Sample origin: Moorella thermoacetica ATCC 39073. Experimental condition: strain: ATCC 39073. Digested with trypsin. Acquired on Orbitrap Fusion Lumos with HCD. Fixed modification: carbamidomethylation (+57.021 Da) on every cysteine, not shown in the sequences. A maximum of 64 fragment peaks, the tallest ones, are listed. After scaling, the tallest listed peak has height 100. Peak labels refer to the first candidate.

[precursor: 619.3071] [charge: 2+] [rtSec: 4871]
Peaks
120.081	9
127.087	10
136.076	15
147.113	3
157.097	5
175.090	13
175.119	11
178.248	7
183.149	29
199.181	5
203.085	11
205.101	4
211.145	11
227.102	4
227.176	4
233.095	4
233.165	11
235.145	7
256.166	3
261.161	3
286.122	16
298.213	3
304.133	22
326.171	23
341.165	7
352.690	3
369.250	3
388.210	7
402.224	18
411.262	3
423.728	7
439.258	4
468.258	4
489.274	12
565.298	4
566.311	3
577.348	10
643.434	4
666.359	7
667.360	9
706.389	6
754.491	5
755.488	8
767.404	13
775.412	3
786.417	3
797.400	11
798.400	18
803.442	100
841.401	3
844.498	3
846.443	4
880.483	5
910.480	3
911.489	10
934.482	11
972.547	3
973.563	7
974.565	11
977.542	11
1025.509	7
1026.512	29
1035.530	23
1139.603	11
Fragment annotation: y1 +R = 175.119, y5 = 577.348, y6 +E = 706.389, y7 +P = 803.442, y7^2 = 402.224, y8 +M = 934.482, y9 +T = 1035.530, b2 +AM = 203.085, b3 +T = 304.133, y7-NH3 = 786.417, b3-H2O = 286.122, a2 = 175.090, internal LAA = 256.166, immonium F = 120.081
Leading candidate: AMTMPEFLAAR
Assignment confidence: 99%
Other possibilities: -
PTMs: none | Formula: C54H88N14O15S2 | Precursor error: +0.1 ppm | Explained intensity: 40% | Backbone bonds with an ion: 6 of 10 | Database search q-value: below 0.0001 | Order not shown by the fragments: A1-M2, F7-A10